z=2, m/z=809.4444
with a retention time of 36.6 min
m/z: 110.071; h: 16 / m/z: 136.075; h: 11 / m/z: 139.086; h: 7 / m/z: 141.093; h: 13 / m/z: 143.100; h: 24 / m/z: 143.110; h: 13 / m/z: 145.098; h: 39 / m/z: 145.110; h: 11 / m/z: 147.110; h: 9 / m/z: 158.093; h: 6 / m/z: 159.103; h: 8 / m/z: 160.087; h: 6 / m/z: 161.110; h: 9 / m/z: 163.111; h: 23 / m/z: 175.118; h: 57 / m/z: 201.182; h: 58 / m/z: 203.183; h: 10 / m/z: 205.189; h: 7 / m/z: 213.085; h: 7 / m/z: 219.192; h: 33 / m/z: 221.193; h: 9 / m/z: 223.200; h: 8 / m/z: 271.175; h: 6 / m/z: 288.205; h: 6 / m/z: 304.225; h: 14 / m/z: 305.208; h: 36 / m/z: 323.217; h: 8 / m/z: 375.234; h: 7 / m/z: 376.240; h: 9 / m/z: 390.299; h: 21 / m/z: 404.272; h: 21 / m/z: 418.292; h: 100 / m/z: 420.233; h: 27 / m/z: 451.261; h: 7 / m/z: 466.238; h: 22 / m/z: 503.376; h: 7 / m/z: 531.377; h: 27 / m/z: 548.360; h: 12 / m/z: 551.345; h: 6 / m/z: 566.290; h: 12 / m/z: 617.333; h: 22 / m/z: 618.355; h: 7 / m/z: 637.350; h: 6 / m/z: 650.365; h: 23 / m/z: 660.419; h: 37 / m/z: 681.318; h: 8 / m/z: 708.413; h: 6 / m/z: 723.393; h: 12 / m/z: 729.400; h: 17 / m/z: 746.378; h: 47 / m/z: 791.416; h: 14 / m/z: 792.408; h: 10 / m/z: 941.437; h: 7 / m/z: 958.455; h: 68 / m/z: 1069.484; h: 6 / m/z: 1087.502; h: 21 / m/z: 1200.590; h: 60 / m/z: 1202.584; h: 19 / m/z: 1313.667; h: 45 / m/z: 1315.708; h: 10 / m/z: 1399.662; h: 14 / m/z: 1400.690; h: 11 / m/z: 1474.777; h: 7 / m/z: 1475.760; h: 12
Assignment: [iTRAQ8plex]-ILEPDENQSLR
Reliability: 99%
Alternative assignments: -
Modifications: an iTRAQ 8-plex tag on the N-terminus
Calculated monoisotopic mass: 1616.8677 Da
Matched intensity: 45%
Bonds covered: 8 of 10
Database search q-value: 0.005
Precursor neutral mass: 1616.874 Da
Annotated peaks: 158.093 -> y1-17 | 175.118 -> y1 | 213.085 -> internal-PD | 271.175 -> y2-17 | 288.205 -> y2 | 375.234 -> y3 | 390.299 -> a1 | 418.292 -> b1 | 531.377 -> b2 | 617.333 -> y5 | 660.419 -> b3 | 746.378 -> y6 | 941.437 -> y8-17 | 958.455 -> y8 | 1069.484 -> y9-18 | 1087.502 -> y9 | 1200.590 -> y10 | 1313.667 -> b9-17

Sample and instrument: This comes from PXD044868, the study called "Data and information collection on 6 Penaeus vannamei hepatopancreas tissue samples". Organism: Penaeus vannamei. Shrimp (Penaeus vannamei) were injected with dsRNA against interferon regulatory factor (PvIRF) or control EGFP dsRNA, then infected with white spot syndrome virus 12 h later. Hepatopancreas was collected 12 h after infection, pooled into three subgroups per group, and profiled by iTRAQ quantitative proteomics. The sample was digested using trypsin. Data were collected on Q Exactive HF.